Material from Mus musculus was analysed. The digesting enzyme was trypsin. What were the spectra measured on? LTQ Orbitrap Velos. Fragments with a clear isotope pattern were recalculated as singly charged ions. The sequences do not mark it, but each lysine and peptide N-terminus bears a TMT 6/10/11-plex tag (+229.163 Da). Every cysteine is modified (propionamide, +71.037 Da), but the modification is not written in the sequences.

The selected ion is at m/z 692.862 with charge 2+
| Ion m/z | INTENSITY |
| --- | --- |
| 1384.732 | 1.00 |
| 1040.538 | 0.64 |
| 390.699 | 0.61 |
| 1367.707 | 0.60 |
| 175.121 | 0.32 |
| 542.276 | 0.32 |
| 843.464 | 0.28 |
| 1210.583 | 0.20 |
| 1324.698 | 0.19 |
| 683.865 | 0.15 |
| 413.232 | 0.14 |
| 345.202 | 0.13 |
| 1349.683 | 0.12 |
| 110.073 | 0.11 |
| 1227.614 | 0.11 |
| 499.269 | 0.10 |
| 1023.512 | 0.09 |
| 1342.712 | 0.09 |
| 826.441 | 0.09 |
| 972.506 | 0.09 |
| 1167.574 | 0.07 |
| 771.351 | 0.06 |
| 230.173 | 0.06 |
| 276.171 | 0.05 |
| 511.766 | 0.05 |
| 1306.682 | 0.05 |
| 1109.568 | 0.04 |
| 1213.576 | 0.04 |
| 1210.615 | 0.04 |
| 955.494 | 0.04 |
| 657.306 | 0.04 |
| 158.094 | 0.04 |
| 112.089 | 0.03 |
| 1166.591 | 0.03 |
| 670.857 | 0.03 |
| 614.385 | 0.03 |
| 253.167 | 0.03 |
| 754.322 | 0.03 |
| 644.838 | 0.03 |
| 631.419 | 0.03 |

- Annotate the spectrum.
  175.121 (y1); 276.171 (y2); 413.232 (y3); 542.276 (y4); 657.306 (y5); 771.351 (y6); 1040.538 (y8); 345.202 (b1); 614.385 (b3); 843.464 (b5); 972.506 (b6); 1109.568 (b7); 1210.615 (b8); 158.094 (y1-NH3); 754.322 (y6-NH3); 1023.512 (y8-NH3); 511.766 (y8-H2O++); 826.441 (b5-NH3); 683.865 (precursor-H2O++); 1384.732 (precursor); 499.269 (int. LRND); 110.073 (immonium H); 112.089 (immonium R-NH3); 230.173 (cleaved tag)

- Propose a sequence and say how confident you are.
  DLRNDEHTR (99%)

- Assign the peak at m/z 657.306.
  Assignment for m/z 657.306: y5, i.e. the last 5 residues (DEHTR), charge 1+.

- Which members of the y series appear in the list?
  y1, y2, y3, y4, y5, y6 and y8.

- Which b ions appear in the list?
  b1, b3, b5, b6, b7 and b8.

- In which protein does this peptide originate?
  Transforming protein RhoA (Rhoa, Q9QUI0), residues 120 to 128.